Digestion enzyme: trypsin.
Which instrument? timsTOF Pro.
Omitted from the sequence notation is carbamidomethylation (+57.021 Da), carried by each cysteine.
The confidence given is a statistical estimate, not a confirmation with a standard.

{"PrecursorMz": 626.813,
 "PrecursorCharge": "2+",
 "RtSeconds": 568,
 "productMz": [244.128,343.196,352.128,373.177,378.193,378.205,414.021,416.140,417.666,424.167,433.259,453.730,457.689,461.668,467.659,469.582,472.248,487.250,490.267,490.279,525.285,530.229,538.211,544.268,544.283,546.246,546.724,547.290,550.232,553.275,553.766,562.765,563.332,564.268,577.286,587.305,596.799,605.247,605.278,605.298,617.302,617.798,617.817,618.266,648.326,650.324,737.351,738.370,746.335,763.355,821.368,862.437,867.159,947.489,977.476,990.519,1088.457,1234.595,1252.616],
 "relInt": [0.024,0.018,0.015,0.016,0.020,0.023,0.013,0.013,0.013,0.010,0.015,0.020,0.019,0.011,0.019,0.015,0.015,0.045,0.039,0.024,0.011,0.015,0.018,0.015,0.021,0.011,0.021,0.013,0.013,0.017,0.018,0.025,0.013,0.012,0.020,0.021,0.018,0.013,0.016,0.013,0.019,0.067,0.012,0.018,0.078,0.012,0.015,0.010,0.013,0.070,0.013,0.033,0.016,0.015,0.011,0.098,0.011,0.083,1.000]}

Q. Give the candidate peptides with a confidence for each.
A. FDKVDTDREK (very strong)

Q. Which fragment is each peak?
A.
- 1252.616: p
- 990.519: y8
- 648.326: y5
- 763.355: y6
- 617.798: p-H2O²⁺
- 487.250: y8-NH3²⁺
- 490.267: b4
- 862.437: y7
- 553.766: b9²⁺
- 343.196: int(DKV)
- 553.275: y9²⁺
- 373.177: y6-H2O²⁺
- 472.248: b4-H2O
- 544.268: y9-H2O²⁺
- 547.290: y4
- 746.335: y6-NH3
- 821.368: b7
- 605.298: b5
- 977.476: b8